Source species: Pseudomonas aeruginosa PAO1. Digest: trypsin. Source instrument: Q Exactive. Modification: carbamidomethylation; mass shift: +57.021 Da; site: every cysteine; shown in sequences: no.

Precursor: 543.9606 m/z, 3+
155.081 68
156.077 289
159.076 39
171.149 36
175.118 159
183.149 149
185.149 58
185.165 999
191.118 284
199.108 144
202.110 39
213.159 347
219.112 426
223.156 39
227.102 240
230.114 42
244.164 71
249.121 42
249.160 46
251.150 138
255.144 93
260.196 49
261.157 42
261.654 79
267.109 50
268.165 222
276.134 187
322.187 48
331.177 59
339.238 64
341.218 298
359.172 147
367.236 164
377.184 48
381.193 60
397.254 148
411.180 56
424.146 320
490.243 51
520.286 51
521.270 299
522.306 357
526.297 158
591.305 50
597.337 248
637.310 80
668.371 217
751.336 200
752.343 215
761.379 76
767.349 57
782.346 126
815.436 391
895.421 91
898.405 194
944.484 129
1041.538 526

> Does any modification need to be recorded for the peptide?
No modifications to list.

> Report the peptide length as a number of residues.
15 residues.

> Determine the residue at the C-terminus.
That is lysine (K).

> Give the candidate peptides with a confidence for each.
{"IVFAGTPEFAAEHLK": 0.99}

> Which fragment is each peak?
y2: 260.196
y3: 397.254
y4: 526.297
y5: 597.337
y6: 668.371
y8: 944.484
y9: 1041.538
y9^2: 521.270
b2: 213.159
b8: 815.436
y11-H2O^2: 591.305
a2: 185.165
internal-AGT: 230.114
internal-FAG: 276.134
internal-FAGT: 377.184

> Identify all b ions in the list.
b2 and b8.